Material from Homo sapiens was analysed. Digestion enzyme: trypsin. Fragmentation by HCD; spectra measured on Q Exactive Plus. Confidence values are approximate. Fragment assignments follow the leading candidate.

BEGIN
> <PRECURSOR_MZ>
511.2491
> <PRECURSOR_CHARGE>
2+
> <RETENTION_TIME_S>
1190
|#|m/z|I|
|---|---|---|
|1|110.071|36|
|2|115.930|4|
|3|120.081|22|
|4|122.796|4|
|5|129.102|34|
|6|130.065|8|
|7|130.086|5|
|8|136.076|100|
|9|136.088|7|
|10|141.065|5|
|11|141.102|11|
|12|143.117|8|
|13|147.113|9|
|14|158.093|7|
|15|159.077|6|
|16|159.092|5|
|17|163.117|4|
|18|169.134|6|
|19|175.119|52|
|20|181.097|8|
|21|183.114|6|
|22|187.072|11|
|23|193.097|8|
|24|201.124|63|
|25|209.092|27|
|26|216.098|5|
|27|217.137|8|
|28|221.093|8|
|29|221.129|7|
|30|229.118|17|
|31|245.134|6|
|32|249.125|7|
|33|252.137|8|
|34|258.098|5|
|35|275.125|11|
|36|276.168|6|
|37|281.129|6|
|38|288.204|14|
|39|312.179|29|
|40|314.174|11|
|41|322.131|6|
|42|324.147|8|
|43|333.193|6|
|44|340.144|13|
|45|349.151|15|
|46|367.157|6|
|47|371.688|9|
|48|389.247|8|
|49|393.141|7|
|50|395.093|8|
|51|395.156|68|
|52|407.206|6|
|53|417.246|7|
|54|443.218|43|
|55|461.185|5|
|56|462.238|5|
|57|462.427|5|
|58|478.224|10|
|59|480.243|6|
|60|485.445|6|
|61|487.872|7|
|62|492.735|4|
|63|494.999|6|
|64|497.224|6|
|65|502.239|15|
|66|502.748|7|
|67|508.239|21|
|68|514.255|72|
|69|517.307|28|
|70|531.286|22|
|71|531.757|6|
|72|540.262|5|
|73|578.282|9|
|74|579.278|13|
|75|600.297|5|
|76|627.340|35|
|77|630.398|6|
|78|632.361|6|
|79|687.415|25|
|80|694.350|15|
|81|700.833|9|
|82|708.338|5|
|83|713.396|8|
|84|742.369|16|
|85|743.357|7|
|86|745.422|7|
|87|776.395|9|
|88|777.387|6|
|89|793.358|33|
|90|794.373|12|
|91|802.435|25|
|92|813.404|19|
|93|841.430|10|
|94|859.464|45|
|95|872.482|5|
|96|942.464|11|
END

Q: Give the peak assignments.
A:
175.119	y1 +R
312.179	y2 +H
443.218	y3 +M
514.255	y4 +A
627.340	y5 +L
314.174	y5++
742.369	y6 +D
371.688	y6++
813.404	y7 +A
407.206	y7++
209.092	b2 +(-17.03)-QP
395.156	b4 +AD
508.239	b5 +L
579.278	b6 +A
158.093	y1-NH3
497.224	y4-NH3
181.097	a2
252.137	a3
480.243	a5
502.239	parent-H2O++
340.144	internal AMH
110.071	H immonium

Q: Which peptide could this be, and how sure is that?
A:
* (-17.03)-QPADLAMHR 99%